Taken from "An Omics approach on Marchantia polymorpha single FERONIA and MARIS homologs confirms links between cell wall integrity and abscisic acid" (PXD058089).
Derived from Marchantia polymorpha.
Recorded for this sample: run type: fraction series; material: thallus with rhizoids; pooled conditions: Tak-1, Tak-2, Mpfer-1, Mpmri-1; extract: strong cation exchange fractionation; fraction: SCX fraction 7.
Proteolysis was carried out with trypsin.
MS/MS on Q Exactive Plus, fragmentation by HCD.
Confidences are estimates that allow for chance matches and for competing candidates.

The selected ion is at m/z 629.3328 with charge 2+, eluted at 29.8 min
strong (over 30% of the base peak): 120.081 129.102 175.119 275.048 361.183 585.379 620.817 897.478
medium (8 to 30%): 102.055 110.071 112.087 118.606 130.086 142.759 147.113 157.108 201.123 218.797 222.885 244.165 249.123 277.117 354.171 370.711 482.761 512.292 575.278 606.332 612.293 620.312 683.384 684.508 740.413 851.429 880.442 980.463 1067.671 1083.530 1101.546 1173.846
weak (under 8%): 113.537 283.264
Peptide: RGQVLEVDGER (0.90)
Calculated mass: 1256.6473 Da; Precursor error: +3.0 ppm; Intensity explained: 42%; Backbone bonds with an ion: 4 of 10; Neutral mass: 1256.651 Da; Order not fixed by the main ion series: G2-E6, V7-D8, G9-E10
Interpreted peaks: immonium E (102.055) | immonium R-17 (112.087) | y1-18 (157.108) | y1 (175.119) | y3 (361.183) | y5 (575.278) | p-17^2 (620.817) | b6 (683.384) | b8 (897.478) | y10 (1101.546)